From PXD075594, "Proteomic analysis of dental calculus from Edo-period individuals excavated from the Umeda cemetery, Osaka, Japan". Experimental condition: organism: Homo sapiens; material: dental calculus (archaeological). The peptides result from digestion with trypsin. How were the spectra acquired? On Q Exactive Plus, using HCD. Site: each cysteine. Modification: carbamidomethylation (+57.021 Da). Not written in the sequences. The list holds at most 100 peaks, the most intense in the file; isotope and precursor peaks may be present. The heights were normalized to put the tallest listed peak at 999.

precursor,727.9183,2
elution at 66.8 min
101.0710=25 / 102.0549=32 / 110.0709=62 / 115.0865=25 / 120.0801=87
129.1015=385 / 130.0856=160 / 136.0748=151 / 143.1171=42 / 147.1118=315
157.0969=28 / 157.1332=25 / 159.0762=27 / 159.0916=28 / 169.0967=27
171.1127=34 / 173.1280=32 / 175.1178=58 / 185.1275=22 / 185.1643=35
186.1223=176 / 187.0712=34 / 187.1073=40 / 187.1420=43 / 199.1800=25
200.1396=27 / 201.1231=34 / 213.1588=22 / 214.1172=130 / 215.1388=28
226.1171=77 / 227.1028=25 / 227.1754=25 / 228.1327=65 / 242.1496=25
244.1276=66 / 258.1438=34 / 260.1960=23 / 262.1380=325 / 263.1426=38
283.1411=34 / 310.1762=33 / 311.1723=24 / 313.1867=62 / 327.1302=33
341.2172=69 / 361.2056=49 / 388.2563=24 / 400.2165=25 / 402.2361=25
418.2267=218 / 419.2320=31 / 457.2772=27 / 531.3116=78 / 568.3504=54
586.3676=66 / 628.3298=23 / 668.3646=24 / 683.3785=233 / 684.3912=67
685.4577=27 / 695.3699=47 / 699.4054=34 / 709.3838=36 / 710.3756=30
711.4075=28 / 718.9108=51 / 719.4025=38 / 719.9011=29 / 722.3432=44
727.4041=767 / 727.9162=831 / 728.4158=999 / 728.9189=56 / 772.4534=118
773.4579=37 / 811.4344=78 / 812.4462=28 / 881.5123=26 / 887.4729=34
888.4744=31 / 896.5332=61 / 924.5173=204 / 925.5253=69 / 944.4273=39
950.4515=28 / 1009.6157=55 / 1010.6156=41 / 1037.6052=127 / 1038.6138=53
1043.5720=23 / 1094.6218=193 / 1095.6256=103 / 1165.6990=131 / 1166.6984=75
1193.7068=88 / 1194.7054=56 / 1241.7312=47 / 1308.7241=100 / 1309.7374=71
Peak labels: {"147.11": "y1", "262.14": "y2", "361.21": "y3", "418.23": "y4", "531.31": "y5", "772.45": "y8", "887.47": "y9", "1043.57": "y10", "1241.73": "y12", "214.12": "b2", "313.19": "b3", "568.35": "b5", "683.38": "b6", "811.43": "b8", "924.52": "b9", "1037.61": "b10", "1094.62": "b11", "1193.71": "b12", "1308.72": "b13", "129.10": "y1-18", "130.09": "y1-17", "244.13": "y2-18", "400.22": "y4-18", "186.12": "a2", "1165.70": "a12", "718.91": "parent-18^2", "719.40": "parent-17^2", "727.92": "parent^2", "143.12": "int IG-28", "157.10": "int GV", "157.13": "int AL-28", "171.11": "int IG", "185.13": "int AL", "199.18": "int LI-28", "227.18": "int LI", "242.15": "int GAL", "263.14": "y2 M+1", "419.23": "y4 M+1", "719.90": "parent-17^2 M+1", "728.42": "parent^2 M+1", "728.92": "parent^2 M+2", "773.46": "y8 M+1", "888.47": "y9 M+1", "925.53": "b9 M+1", "1038.61": "b10 M+1", "1095.63": "b11 M+1", "1166.70": "a12 M+1", "1194.71": "b12 M+1", "1309.74": "b13 M+1"}
Rank 1: NVVVRDGALIGVDK
Assignment confidence: 0.99
Chemical formula: C63H111N19O20
Calculated mass: 1453.8253 Da
Error: -2.2 ppm
Matched intensity: 69%
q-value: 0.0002
Observed mass: 1453.822 Da